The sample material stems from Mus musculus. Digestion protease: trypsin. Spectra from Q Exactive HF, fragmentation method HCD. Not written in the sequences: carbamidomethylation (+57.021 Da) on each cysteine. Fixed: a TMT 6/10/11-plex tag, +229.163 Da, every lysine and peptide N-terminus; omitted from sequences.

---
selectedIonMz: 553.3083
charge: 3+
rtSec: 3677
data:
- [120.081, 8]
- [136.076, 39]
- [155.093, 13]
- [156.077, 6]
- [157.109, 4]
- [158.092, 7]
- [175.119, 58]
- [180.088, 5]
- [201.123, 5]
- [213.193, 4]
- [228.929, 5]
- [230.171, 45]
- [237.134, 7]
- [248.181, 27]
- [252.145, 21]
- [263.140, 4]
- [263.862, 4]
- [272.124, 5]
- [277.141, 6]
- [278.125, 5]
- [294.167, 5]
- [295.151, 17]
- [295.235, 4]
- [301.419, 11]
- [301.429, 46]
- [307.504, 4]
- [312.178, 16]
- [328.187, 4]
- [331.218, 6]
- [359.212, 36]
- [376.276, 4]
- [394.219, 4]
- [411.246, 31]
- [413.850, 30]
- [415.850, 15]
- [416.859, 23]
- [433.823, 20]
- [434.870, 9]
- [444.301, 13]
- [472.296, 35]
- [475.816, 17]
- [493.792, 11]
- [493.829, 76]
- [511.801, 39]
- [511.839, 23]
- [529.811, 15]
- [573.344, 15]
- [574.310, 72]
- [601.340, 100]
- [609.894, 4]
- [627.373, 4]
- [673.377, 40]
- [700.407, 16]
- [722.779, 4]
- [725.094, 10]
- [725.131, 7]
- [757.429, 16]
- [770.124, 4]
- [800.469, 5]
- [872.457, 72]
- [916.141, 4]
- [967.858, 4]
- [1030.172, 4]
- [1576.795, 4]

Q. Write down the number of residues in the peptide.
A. Residue count: 12.

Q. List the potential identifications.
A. ELEVGDIVYVHR
Estimated probability: 99%

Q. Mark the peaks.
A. Imm-Y at 136.076, y1-H2O at 157.109, y1-NH3 at 158.092, y1 at 175.119, whole tag at 230.171, internal VH at 237.134, internal VY at 263.140, internal VGD at 272.124, y2-H2O at 294.167, y2-NH3 at 295.151, y2 at 312.178, internal DIV at 328.187, a1 at 331.218, b1 at 359.212, y3-NH3 at 394.219, y3 at 411.246, a2 at 444.301, b2 at 472.296, a3 at 573.344, y4 at 574.310, b3 at 601.340, y5 at 673.377, b4 at 700.407, b5 at 757.429, b6 at 872.457

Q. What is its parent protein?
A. Chondroitin sulfate proteoglycan 4 (Cspg4, Q8VHY0), residues 621 to 632.

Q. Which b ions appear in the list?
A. b1, b2, b3, b4, b5 and b6.